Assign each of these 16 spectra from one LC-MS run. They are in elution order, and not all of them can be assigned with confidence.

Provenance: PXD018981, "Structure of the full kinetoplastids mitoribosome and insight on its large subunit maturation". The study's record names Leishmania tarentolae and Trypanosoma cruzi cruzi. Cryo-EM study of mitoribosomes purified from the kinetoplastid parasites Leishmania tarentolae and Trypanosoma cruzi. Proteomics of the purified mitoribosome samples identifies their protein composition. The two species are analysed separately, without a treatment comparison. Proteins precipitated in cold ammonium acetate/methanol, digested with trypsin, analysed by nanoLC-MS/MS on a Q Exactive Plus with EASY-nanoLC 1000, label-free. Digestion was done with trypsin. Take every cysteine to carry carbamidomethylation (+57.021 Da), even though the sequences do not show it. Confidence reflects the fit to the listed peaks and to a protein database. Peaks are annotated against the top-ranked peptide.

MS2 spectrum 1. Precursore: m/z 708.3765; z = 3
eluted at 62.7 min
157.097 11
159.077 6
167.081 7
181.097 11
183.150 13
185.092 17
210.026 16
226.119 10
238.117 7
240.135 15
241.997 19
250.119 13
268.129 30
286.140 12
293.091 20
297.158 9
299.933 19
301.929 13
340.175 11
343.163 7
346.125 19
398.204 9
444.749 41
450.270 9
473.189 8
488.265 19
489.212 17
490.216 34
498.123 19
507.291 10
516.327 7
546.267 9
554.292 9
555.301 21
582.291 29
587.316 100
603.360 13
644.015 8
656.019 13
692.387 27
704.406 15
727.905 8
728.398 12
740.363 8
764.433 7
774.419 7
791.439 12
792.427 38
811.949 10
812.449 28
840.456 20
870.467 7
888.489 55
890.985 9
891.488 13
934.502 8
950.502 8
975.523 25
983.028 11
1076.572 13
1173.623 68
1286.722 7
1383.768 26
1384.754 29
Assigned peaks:
mz,ion
516.327,y5
603.360,y6 +S
704.406,y7 +T
791.439,y8 +S
888.489,y9 +P
444.749,y9(2+)
975.523,y10 +S
488.265,y10(2+)
1076.572,y11 +T
1173.623,y12 +P
587.316,y12(2+)
1286.722,y13 +I
1383.768,y14 +P
692.387,y14(2+)
727.905,y15(2+) +A
811.949,y17(2+) +PA
840.456,y18(2+) +G
890.985,y19(2+) +T
934.502,y20(2+) +S
983.028,y21(2+) +P
159.077,b2 +AS
343.163,b4 +PS
740.363,b9
950.502,b11 +PI
774.419,y8-17
238.117,b3-18
157.097,SP-28 internal
167.081,SP-18 internal
185.092,SP internal
226.119,GPA internal
240.135,PAA internal
268.129,PST-18 internal
286.140,PST internal
297.158,GPAA internal
450.270,PAAPI internal
891.488,y19(2+)+i
Peptide: ASPSTGPAAPIPTSPSTSGGRVK [firm]

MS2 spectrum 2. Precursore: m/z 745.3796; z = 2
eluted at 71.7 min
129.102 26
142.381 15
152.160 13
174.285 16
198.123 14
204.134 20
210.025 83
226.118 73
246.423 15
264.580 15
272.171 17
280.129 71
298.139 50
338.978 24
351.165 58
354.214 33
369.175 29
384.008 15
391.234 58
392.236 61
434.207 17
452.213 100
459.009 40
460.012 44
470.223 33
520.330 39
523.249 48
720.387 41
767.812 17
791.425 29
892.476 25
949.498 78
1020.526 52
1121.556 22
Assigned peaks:
mz,ion
204.134,y2 +GK
720.387,y8
791.425,y9 +A
892.476,y10 +T
949.498,y11 +G
1020.526,y12 +A
298.139,b3 +VN[-17.0265]T
369.175,b4 +A
470.223,b5 +T
129.102,y1-18
280.129,b3-18
351.165,b4-18
452.213,b5-18
523.249,b6-18
Peptide: VN[-17.0265]TATAGTASSGSVVGK [fair]

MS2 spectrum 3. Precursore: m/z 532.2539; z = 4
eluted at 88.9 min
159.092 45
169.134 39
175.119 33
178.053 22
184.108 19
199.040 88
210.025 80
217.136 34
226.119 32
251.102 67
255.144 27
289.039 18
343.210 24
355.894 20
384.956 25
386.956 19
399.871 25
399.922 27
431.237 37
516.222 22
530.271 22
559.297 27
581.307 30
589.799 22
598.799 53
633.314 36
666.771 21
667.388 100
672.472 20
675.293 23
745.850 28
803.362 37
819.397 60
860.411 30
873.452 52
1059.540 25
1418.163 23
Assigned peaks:
mz,ion
175.119,y1 +R
431.237,y4 +GQA
559.297,y5 +Q
873.452,y8 +GKE
1059.540,y9 +W
530.271,y9(2+)
598.799,y10(2+) +H
745.850,y12(2+) +YM
803.362,y13(2+) +D
589.799,y10-18(2+)
226.119,b2-18
159.092,imm W
Peptide: KDYIDYMHWGKEQGQAR with an M+1 precursor [firm]

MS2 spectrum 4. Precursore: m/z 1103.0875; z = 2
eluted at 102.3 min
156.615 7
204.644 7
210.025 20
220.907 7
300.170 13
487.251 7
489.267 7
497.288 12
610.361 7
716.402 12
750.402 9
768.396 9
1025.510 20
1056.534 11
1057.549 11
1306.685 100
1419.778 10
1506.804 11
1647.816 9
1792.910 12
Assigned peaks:
mz,ion
489.267,y5
716.402,y7 +AR
1025.510,y10 +GHD
1306.685,y13 +PAL
1419.778,y14 +I
1506.804,y15 +S
1792.910,y19
300.170,b2 +IW
768.396,b8-18
Peptide: IWLGGTASIPALGHDARPSTGK [good]

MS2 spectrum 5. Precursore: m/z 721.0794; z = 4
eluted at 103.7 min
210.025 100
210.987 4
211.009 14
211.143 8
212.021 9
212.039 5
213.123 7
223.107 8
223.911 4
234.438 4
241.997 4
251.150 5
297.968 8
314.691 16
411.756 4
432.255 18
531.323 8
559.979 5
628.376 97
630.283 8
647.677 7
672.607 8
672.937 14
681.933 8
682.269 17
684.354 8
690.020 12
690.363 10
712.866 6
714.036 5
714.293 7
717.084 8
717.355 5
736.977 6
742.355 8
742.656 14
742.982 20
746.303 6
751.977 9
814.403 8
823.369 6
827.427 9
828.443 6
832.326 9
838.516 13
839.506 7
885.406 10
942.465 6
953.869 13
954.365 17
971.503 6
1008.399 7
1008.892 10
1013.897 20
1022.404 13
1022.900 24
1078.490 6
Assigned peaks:
mz,ion
432.255,y4
531.323,y5 +V
628.376,y6 +P
314.691,y6(2+)
838.516,y8 +PL
953.869,b15(2+)
1022.404,b16(2+) +H
681.933,b16(3+)
714.293,b17(3+) +P
751.977,b18(3+) +L
682.269,b16(3+)+i
954.365,b15(2+)+i
1022.900,b16(2+)+i
Peptide: NNWQDFSGRKEFDEDHPLPVVASR, carrying a calcium ion in place of two protons (+37.947 Da) at an undetermined site [tentative]

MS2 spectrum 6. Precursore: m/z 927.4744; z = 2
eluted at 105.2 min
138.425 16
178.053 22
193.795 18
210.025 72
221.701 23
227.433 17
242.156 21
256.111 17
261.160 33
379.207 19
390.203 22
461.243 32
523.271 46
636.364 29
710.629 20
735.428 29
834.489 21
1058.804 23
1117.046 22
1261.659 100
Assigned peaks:
mz,ion
523.271,y5
636.364,y6 +L
735.428,y7 +V
834.489,y8 +V
1261.659,y12
261.160,b2 +LF
390.203,b3 +E
461.243,b4 +A
Peptide: LFEAMPDNTVVLPGHGR with an M+1 precursor [firm]

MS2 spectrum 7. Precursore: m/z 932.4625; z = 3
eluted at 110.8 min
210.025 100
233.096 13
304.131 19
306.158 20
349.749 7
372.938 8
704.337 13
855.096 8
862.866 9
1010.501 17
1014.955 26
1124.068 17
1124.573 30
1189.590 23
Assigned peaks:
mz,ion
1010.501,y17(2+)
1124.068,y20(2+) +GGI
1189.590,y21(2+) +M
233.096,b2 +TM
304.131,b3 +A
1124.573,y20(2+)+i
Peptide: TMALMGGIGVLHNNCTVQHQVQMVR with an M+1 precursor [tentative]

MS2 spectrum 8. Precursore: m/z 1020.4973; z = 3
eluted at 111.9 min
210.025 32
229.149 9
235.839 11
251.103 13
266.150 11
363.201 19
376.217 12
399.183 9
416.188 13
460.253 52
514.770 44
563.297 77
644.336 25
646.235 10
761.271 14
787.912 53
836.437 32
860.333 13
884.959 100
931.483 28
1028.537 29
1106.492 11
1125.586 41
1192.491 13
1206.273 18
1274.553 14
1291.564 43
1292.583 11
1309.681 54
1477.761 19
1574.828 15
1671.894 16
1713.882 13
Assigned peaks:
mz,ion
376.217,y4
931.483,y11
1028.537,y12 +P
514.770,y12(2+)
1125.586,y13 +P
563.297,y13(2+)
1309.681,y15 +PS
1477.761,y17 +PA
1574.828,y18 +P
787.912,y18(2+)
836.437,y19(2+) +P
884.959,y20(2+) +P
1192.491,b11
1291.564,b12 +V
266.150,PPA internal
363.201,PPPA internal
460.253,PPPPA internal
Peptide: FVGQPGFNDDDVPPPPAPSPPPSAASAAASAK [good]

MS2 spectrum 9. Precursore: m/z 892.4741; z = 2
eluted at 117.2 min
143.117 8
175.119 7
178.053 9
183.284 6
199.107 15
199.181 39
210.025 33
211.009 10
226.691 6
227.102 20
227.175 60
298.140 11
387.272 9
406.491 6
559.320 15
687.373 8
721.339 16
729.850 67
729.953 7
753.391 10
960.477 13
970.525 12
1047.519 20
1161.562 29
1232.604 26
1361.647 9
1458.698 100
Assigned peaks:
mz,ion
175.119,y1 +R
387.272,y3 +VI
559.320,y5 +GD
687.373,y6 +Q
960.477,y8 +SW
1047.519,y9 +S
1161.562,y10 +N
1232.604,y11 +A
1361.647,y12 +E
1458.698,y13 +P
729.850,y13(2+)
227.175,b2 +IL
721.339,y13-17(2+)
199.181,a2
199.107,PE-28 internal
227.102,PE internal
298.140,PEA internal
Peptide: ILVPEANSSWQGDVIR [firm]

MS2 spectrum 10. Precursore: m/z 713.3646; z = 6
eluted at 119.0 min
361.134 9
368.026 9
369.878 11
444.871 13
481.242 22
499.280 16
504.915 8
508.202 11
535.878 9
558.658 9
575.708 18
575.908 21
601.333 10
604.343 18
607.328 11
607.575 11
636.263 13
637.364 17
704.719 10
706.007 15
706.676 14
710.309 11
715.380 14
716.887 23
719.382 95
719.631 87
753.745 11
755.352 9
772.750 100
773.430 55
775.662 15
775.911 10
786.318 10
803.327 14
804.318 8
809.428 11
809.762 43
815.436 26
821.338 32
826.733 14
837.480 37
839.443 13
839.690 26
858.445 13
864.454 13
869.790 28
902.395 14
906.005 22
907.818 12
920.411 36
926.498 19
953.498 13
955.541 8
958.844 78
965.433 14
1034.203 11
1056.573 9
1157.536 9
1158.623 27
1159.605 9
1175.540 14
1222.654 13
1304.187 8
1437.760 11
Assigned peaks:
mz,ion
499.280,y8(2+)
716.887,y12(2+)
773.430,y13(2+) +L
837.480,y14(2+) +K
558.658,y14(3+)
906.005,y15(2+) +H
604.343,y15(3+)
955.541,y16(2+) +V
637.364,y16(3+)
1056.573,y18(2+) +SD
704.719,y18(3+)
753.745,y19(3+) +F
1158.623,y20(2+) +G
772.750,y20(3+)
1222.654,y21(2+) +Q
815.436,y21(3+)
1304.187,y22(2+) +Y
869.790,y22(3+)
926.498,y24(3+) +GL
1437.760,y25(2+) +P
958.844,y25(3+)
361.134,b4
508.202,b5 +F
636.263,b6 +Q
821.338,b8 +GQ
920.411,b9 +V
1175.540,b12 +PAS
803.327,b8-18
804.318,b8-17
902.395,b9-18
1157.536,b12-18
481.242,PASPQ internal
Peptide: TGSDFQGQVPASPQPGLYQGFSDVHKLLANHPKPQRESR with an M+1 precursor [firm]

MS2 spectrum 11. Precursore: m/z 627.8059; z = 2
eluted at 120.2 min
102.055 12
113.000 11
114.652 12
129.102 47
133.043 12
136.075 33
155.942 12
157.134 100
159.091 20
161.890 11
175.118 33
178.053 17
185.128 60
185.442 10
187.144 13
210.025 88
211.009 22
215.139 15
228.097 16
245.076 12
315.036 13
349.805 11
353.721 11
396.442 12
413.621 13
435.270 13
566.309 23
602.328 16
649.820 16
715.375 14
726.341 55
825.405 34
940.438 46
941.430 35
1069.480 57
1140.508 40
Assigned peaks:
mz,ion
175.118,y1 +R
435.270,y3 +FL
566.309,y4 +M
726.341,y5 +C
825.405,y6 +V
940.438,y7 +D
1069.480,y8 +E
1140.508,y9 +A
185.128,b2 +LA
157.134,a2
245.076,ED internal
102.055,imm E
133.043,imm C(cam)
Peptide: LAEDVCMFLR with an M+1 precursor [firm]

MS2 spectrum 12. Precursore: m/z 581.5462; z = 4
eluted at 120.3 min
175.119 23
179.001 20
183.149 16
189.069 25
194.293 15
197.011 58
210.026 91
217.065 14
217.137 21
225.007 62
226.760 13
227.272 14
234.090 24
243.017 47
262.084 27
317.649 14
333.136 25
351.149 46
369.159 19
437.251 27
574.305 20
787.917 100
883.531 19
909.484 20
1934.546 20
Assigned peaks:
mz,ion
175.119,y1 +R
437.251,y3 +YV
574.305,y4 +H
787.917,y12(2+)
262.084,b2 +CT
234.090,a2
Peptide: CTMLNKPWDRFLVSHYVR with an M+1 precursor [fair] / CTMLN[+0.9840]KPWDRFLVSHYVR [speculative]
Either deamidation, or the instrument picked a heavier isotope.

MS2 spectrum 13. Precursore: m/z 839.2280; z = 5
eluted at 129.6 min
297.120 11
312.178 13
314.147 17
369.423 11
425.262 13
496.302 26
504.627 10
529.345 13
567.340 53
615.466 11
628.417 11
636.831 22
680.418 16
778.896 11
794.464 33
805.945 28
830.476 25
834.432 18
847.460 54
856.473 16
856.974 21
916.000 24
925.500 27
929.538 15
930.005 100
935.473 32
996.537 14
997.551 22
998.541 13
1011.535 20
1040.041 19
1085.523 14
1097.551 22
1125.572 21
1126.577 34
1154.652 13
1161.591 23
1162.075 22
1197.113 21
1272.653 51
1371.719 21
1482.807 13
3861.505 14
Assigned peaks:
mz,ion
312.178,y2 +HR
425.262,y3 +I
496.302,y4 +A
567.340,y5 +A
680.418,y6 +I
794.464,y7 +N
925.500,y8 +M
996.537,y9 +A
1125.572,y10 +E
1272.653,y11 +F
636.831,y11(2+)
1371.719,y12 +V
778.896,y14(2+) +GQ
935.473,y17(2+) +ANQ
1085.523,y21(2+)
805.945,b14(2+)
856.473,b15(2+) +T
930.005,b16(2+) +F
1011.535,b17(2+) +Y
1040.041,b18(2+) +G
1097.551,b19(2+) +D
1161.591,b21(2+) +GA
1197.113,b22(2+) +A
834.432,y15-17(2+)
847.460,b15-18(2+)
314.147,ANQ internal
856.974,b15(2+)+i
1126.577,y10+i
Peptide: FALENRDKPRNVAVTFYGDGAANQGQVFEAMNIAAIHR with an M+1 precursor [firm]

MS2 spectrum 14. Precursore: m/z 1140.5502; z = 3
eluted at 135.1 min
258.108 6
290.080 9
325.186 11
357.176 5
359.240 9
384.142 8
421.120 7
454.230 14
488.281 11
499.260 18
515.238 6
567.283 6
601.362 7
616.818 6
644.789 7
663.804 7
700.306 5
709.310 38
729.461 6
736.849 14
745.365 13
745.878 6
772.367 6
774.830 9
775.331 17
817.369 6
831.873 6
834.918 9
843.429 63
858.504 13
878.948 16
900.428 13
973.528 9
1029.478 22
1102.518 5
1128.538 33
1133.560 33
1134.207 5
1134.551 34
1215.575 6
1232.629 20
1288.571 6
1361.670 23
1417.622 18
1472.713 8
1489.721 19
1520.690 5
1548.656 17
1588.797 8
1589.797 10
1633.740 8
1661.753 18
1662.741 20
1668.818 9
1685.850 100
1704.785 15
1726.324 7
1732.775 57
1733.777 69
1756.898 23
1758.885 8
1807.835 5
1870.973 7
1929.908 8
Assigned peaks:
mz,ion
359.240,y3 +ALR
488.281,y4 +E
601.362,y5 +I
729.461,y6 +K
858.504,y7 +E
973.528,y8 +D
1133.560,y9 +C
567.283,y9(2+)
1232.629,y10 +V
616.818,y10(2+)
1361.670,y11 +E
1489.721,y12 +Q
745.365,y12(2+)
1588.797,y13 +V
1685.850,y14 +P
843.429,y14(2+)
1756.898,y15 +A
878.948,y15(2+)
499.260,b5
772.367,b7 +SW
900.428,b8 +Q
1029.478,b9 +E
515.238,b9(2+)
1128.538,b10 +V
1288.571,b11 +C
644.789,b11(2+)
1417.622,b12 +E
709.310,b12(2+)
1548.656,b13 +M
774.830,b13(2+)
1661.753,b14 +L
1732.775,b15 +A
1472.713,y12-17
736.849,y12-17(2+)
1668.818,y14-17
834.918,y14-17(2+)
700.306,b12-18(2+)
1633.740,a14
1704.785,a15
1134.207,precursor-17(3+)
258.108,QE internal
290.080,CE internal
325.186,PVQ internal
357.176,QEV internal
421.120,CEM internal
454.230,PVQE internal
775.331,b13(2+)+i
1134.551,precursor-17(3+)+i
1589.797,y13+i
1733.777,b15+i
Peptide: ARGVDSWQEVCEMLAPVQEVCDEKIEALR with an M+2 precursor [firm]

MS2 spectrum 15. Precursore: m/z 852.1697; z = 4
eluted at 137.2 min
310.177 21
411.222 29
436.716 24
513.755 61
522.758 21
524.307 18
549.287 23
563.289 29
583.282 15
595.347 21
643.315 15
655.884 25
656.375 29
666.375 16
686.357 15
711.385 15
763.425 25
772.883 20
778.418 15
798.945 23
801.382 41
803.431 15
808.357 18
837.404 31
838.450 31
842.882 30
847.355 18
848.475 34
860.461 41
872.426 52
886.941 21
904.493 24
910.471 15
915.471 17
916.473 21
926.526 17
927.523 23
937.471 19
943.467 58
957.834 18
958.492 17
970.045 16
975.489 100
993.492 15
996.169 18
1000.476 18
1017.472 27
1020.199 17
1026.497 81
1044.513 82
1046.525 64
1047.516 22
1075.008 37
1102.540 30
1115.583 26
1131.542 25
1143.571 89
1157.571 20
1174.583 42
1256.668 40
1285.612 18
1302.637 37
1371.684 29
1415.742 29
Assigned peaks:
mz,ion
310.177,y2 +YK
411.222,y3 +T
524.307,y4 +L
595.347,y5 +A
666.375,y6 +A
803.431,y7 +H
860.461,y8 +G
975.489,y9 +N[+0.9840]
1046.525,y10 +A
1174.583,y11 +Q
1302.637,y12 +Q
1415.742,y13 +L
772.883,y14(2+) +E
837.404,y15(2+) +E
886.941,y16(2+) +V
937.471,y17(2+) +T
1017.472,y18(2+) +C
1075.008,y19(2+) +D
1131.542,y20(2+) +L
686.357,b5
801.382,b6 +D
872.426,b7 +A
436.716,b7(2+)
943.467,b8 +A
1044.513,b9 +T
522.758,b9(2+)
1143.571,b10 +V
1256.668,b11 +L
1371.684,b12 +D
1157.571,y11-17
1285.612,y12-17
643.315,y12-17(2+)
1026.497,b9-18
513.755,b9-18(2+)
563.289,b10-18(2+)
915.471,a8
1115.583,a10
916.473,a8+i
Peptide: IRTWEDAATVLDCTVEELQQAN[+0.9840]GHAALTYK with an M+1 precursor [good]

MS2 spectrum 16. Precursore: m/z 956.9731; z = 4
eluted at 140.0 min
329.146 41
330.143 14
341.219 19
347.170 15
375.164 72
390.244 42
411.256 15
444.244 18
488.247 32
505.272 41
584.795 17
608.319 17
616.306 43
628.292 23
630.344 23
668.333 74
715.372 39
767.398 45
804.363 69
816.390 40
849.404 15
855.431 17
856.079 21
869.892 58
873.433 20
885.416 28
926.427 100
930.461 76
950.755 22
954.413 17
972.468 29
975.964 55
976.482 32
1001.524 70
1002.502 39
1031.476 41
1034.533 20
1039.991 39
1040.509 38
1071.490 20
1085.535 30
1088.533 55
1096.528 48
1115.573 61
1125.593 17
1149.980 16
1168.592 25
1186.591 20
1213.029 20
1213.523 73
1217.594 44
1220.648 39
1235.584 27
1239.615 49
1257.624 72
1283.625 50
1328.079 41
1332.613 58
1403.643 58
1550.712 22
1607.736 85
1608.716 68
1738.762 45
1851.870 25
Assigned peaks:
mz,ion
390.244,y3 +SKR
505.272,y4 +D
668.333,y5 +Y
767.398,y6 +V
930.461,y7 +Y
1001.524,y8 +A
1088.533,y9 +S
1217.594,y10 +E
1332.613,y11 +D
1403.643,y12 +A
1550.712,y13 +F
1607.736,y14 +G
804.363,y14(2+)
1738.762,y15 +M
869.892,y15(2+)
1851.870,y16 +L
926.427,y16(2+)
975.964,y17(2+) +V
1039.991,y18(2+) +Q
1096.528,y19(2+) +L
1283.625,y22(2+) +PNY
856.079,y22(3+)
628.292,b7
885.416,b9 +KE
972.468,b10 +S
1085.535,b11 +L
1186.591,b12 +T
1257.624,b13 +A
816.390,b16(2+) +PNY
488.247,y4-17
1071.490,y9-17
1031.476,y18-17(2+)
1168.592,b12-18
584.795,b12-18(2+)
1239.615,b13-18
1034.533,b20-17(2+)
341.219,LQV internal
375.164,PNY internal
616.306,PNYLQ internal
715.372,PNYLQV internal
Peptide: AALEDGAKESLTAPNYLQVLMGFADESAYVYDSKR with an M+2 precursor [good]